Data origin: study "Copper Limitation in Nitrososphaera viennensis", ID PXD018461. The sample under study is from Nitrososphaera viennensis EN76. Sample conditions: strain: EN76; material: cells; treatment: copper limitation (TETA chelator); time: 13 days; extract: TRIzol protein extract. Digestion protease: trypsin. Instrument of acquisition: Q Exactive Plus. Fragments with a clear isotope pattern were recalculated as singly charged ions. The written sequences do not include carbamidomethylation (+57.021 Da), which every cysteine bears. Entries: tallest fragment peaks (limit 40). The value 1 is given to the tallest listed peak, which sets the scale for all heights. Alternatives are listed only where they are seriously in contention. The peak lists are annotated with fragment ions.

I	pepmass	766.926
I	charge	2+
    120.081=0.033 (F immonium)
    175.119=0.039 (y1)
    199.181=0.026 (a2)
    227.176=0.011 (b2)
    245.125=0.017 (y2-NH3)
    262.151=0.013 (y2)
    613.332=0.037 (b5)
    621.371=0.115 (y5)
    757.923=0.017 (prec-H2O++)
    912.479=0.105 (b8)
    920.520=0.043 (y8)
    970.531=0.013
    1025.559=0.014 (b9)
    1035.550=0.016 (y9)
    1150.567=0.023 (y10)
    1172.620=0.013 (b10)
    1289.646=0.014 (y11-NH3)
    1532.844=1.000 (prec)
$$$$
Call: LLRDDALDLFVSR, very strong
Molecular formula: C68H113N19O21
Matched intensity: 99%
From protein: Putative phosphomethylpyrimidine kinase (thiD, A0A060HDX8)
Position in protein: 143-155
Order not shown by the fragments: A6-D8